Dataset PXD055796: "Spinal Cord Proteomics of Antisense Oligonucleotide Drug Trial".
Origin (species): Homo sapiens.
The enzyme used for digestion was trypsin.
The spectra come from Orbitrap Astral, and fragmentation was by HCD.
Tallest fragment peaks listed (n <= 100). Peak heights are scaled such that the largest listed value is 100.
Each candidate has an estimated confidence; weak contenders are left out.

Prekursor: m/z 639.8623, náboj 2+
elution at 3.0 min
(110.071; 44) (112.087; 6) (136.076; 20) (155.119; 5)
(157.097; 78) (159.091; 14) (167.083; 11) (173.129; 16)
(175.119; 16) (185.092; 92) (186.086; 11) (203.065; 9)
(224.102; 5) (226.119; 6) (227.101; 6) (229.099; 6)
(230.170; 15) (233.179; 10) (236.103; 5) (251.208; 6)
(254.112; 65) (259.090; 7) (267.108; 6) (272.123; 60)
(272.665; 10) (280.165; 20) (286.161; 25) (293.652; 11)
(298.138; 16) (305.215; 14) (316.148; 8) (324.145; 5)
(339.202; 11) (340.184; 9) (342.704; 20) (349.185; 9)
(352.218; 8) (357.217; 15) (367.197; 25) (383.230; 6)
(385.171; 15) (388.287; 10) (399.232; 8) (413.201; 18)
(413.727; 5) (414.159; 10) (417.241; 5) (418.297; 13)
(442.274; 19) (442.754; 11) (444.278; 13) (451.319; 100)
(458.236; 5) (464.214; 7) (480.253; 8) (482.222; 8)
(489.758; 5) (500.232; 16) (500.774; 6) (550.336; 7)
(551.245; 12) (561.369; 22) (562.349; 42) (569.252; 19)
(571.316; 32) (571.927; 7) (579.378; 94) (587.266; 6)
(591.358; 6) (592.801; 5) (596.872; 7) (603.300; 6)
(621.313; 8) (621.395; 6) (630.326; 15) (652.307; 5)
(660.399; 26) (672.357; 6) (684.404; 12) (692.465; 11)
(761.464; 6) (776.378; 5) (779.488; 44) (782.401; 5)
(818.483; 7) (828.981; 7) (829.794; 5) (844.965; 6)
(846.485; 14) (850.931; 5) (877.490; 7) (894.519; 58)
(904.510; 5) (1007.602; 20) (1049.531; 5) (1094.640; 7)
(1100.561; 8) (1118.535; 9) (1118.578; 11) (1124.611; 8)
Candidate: SPSIDSIQK[+304.2071] (near certain, 99%)
PTMs: a TMTpro tag on K9; Calculated mass: 1277.7152 Da; Mass error: -4.0 ppm; Observed mass: 1277.710 Da; Order taken from the database: S1-P2
Peak identities: 451.319 = y1, 579.378 = y2, 185.092 = b2, 157.097 = a2, 254.112 = b3-H2O, 272.123 = b3, 894.519 = y5, 779.488 = y4, 562.349 = y2-NH3, 367.197 = b4-H2O, 561.369 = y2-H2O, 1007.602 = y6, 569.252 = b6-H2O, 413.201 = int(PSID), 298.138 = int(SID-H2O), 500.232 = b5, 305.215 = cleaved tag, 692.465 = y3, 167.083 = b2-H2O, 203.065 = int(DS), 482.222 = b5-H2O, 316.148 = int(SID), 877.490 = y5-NH3, 1094.640 = y7, 587.266 = b6